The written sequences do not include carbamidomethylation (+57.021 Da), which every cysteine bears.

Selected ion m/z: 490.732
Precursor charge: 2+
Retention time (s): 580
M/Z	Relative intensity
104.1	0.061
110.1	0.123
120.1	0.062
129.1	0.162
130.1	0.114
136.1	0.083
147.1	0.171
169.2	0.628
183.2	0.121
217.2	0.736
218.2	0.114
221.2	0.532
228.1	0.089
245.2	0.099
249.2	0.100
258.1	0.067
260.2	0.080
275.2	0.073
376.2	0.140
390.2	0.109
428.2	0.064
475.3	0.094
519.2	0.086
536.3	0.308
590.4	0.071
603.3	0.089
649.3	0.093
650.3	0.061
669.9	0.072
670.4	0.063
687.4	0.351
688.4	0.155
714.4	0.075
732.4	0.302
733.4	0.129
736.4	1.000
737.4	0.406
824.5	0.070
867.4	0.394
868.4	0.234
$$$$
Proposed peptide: IMSICNDK
Confidence: secure
Matched intensity: 51%
From protein: Alcohol dehydrogenase GroES domain protein (Nmar_0523, A9A206)
Position in protein: 235-242
Taxon: Nitrosopumilus maritimus
Assignments:
736.4  y6
217.2  a2
737.4  y6 isotope
867.4  y7
536.3  y4
868.4  y7 isotope
147.1  y1
129.1  y1-H2O
376.2  y3
245.2  b2
649.3  y5
228.1  b2-NH3
519.2  y4-NH3
104.1  Imm-M

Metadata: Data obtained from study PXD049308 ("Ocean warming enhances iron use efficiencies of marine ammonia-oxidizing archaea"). Derived from Nitrosopumilus maritimus SCM1. The proteins underwent trypsin digestion. Instrument for these spectra: Orbitrap Fusion. Fragment m/z values are accurate only to about 0.5.